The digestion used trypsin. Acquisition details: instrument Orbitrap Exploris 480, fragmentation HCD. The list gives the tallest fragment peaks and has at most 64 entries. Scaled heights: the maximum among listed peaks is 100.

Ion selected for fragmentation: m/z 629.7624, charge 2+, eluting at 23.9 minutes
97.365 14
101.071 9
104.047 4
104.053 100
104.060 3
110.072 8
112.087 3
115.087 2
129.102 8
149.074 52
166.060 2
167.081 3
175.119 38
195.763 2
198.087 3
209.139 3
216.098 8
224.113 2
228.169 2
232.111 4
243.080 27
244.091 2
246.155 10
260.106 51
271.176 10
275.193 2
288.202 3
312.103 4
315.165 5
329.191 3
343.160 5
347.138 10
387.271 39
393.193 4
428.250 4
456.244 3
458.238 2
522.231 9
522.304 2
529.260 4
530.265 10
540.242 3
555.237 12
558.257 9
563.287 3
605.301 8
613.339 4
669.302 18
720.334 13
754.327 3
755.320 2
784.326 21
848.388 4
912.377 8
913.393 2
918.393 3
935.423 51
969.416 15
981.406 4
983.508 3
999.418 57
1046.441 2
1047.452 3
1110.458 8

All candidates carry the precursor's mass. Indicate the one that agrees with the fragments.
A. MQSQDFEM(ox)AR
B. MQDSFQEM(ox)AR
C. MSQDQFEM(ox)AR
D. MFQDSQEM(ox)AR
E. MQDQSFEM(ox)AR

MQSQDFEM(ox)AR, labeled A. b and y ions matched in the spectrum: 10 for A, 6 for B, 7 for C, 4 for D and 7 for E.

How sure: firm, 99%
Peak assignments: {"immonium M": 104.053, "y8": 999.418, "y8-CH4SO": 935.423, "b2": 260.106, "y1": 175.119, "b2-NH3": 243.080, "y6": 784.326, "y5": 669.302, "y6-CH4SO": 720.334, "y9-H2O++": 555.237, "y2": 246.155, "b3": 347.138, "immonium Q": 101.071, "y4": 522.231, "QS internal": 216.098, "y9-NH3": 1110.458, "y7": 912.377, "y5-CH4SO": 605.301, "y7-CH4SO": 848.388, "y3": 393.193, "y8-H2O": 981.406, "a2": 232.111, "QS-H2O internal": 198.087, "immonium R-NH3": 112.087, "y3-CH4SO": 329.191, "QD internal": 244.091, "y4-CH4SO": 458.238}